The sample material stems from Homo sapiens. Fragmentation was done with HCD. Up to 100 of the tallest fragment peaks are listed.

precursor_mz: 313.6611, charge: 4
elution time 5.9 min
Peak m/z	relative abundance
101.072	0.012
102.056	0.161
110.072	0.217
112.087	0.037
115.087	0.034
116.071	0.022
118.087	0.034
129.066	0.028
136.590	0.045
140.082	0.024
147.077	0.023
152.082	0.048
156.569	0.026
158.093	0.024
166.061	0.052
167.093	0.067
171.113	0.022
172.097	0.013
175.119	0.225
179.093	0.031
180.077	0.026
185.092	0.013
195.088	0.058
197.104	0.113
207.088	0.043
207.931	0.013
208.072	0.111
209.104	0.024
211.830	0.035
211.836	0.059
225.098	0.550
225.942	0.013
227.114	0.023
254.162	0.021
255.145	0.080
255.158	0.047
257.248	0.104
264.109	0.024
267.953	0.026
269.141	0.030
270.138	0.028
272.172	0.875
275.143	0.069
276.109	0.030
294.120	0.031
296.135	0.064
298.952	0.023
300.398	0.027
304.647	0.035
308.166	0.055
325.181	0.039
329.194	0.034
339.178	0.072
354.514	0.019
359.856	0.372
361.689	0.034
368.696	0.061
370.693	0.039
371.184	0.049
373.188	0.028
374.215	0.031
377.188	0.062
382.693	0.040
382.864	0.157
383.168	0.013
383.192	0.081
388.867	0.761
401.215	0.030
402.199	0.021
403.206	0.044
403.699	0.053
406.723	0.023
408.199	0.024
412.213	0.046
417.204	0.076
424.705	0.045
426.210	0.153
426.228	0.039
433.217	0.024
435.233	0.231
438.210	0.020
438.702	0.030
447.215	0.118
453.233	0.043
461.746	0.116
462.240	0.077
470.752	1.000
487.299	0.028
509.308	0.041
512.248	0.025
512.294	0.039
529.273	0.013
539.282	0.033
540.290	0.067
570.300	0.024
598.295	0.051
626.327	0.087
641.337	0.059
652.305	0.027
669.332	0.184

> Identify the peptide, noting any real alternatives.
SSHASRPQEPR
Certainty: almost certain

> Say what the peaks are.
101.072 [Q immonium], 102.056 [E immonium], 110.072 [H immonium], 112.087 [R-17 immonium], 136.590 [y2(2+)], 147.077 [a2], 156.569 [b3(2+)], 158.093 [y1-17], 175.119 [y1], 197.104 [internal SH-28], 207.088 [internal SH-18], 209.104 [internal HA], 225.098 [internal SH], 254.162 [y2-18], 255.145 [y2-17], 272.172 [y2], 294.120 [b3-18], 296.135 [internal SHA], 304.647 [b6-18(2+)], 359.856 [y9(3+)], 383.168 [b4], 388.867 [y10(3+)], 401.215 [y3], 417.204 [b8-18(2+)], 426.210 [b8(2+)], 426.228 [y7-18(2+)], 435.233 [y7(2+)], 461.746 [y8-18(2+)], 462.240 [y8-17(2+)], 470.752 [y8(2+)], 512.248 [y4-17], 529.273 [y4], 539.282 [y9(2+)], 626.327 [y5]

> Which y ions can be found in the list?
y1, y2, y3, y4, y5, y7, y8, y9 and y10.